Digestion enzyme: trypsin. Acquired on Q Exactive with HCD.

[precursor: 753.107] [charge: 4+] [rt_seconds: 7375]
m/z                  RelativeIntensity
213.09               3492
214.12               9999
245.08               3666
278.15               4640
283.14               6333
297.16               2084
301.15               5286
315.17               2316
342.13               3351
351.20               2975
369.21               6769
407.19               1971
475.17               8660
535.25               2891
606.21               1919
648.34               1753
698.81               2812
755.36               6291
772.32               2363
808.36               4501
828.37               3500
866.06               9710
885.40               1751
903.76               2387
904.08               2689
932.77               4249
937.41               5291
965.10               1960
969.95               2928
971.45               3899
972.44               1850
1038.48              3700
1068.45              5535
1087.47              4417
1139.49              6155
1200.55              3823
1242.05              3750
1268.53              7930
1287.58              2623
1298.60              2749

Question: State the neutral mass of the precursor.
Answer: (m/z − 1.00728) × 4 = 3008.399 Da.

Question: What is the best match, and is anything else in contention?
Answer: VNSIIDEYHNISDLKEAMEC(cam)IQEMK
Estimated confidence: almost certain, 99%

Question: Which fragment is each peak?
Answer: {"214.12": "b2", "245.08": "internal DE", "278.15": "y2", "283.14": "b3-H2O", "297.16": "internal NSI-H2O", "301.15": "b3", "315.17": "internal NSI", "407.19": "y3", "535.25": "y4", "648.34": "y5", "698.81": "y11^2", "755.36": "y12^2", "808.36": "y6", "828.37": "y20^3", "866.06": "y21^3", "903.76": "y22^3", "932.77": "y23^3", "937.41": "y7", "969.95": "y16^2", "1038.48": "y17^2", "1068.45": "y8", "1139.49": "y9", "1242.05": "y20^2", "1268.53": "y10", "1298.60": "y21^2"}